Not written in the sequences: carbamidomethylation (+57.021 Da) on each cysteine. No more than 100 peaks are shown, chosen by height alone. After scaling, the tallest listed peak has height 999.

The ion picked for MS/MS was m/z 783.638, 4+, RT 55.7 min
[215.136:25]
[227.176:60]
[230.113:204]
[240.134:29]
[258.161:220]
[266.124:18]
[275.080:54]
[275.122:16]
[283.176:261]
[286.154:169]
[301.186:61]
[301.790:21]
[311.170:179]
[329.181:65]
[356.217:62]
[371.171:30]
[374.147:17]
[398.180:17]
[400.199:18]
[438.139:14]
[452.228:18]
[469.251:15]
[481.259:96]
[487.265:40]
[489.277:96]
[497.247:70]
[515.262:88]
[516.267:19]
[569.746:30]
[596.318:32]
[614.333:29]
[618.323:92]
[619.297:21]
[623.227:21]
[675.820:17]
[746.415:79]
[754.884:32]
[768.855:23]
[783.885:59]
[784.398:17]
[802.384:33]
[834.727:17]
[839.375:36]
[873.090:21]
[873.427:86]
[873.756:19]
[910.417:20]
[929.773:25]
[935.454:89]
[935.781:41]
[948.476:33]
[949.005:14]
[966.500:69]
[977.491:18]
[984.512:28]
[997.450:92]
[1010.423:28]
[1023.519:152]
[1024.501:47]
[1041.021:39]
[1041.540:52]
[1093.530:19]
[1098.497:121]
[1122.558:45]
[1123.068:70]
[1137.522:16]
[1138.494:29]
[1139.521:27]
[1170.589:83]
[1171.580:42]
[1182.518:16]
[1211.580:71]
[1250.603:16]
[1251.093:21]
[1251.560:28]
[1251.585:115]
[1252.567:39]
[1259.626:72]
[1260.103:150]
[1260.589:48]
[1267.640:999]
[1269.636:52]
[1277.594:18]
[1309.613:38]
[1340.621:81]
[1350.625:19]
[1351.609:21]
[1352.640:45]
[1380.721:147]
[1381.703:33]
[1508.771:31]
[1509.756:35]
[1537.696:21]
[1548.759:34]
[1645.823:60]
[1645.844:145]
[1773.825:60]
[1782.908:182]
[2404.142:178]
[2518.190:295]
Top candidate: AGTVWVNCYNALHHQLPFGGYKESGIGR
Certainty: 99%
Other contenders: none found
PTMs: only the fixed ones
Chemical formula: C141H207N41O39S
Calculated mass: 3130.5196 Da
Intensity explained: 60%
Backbone bonds with an ion: 19 of 27
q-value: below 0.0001
Organism: Sordaria macrospora
Precursor neutral mass: 3130.523 Da
What each peak is:
m/z 489.277: y5
m/z 618.323: y6 +E
m/z 746.415: y7 +K
m/z 966.500: y9 +GY
m/z 1023.519: y10 +G
m/z 1170.589: y11 +F
m/z 1267.640: y12 +P
m/z 1380.721: y13 +L
m/z 1508.771: y14 +Q
m/z 754.884: y14^2
m/z 1645.844: y15 +H
m/z 1782.908: y16 +H
m/z 1041.021: y19^2 +NAL
m/z 1122.558: y20^2 +Y
m/z 2404.142: y21 +C
m/z 2518.190: y22 +N
m/z 1259.626: y22^2
m/z 873.090: y23^3 +V
m/z 230.113: b3 +AGT
m/z 329.181: b4 +V
m/z 515.262: b5 +W
m/z 614.333: b6 +V
m/z 929.773: b25^3
m/z 948.476: y9-H2O
m/z 1250.603: y12-NH3
m/z 311.170: b4-H2O
m/z 497.247: b5-H2O
m/z 596.318: b6-H2O
m/z 301.186: a4
m/z 487.265: a5
m/z 258.161: int. VW-CO
m/z 266.124: int. HQ
m/z 275.080: int. NC
m/z 286.154: int. VW
m/z 374.147: int. VNC
m/z 400.199: int. WVN
m/z 516.267: int. LHHQ
m/z 1123.068: y20^2+i

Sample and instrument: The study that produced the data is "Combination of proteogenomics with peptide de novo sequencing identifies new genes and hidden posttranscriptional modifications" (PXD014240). Material from Sordaria macrospora was analysed. Conditions of this sample: strain: R19027 (wild type); genotype: wild type; genome: PRJNA391581; material: mycelium; time: 7 days; medium: BMM liquid medium; method: trypsin digestion, pH 8. Enzyme: trypsin.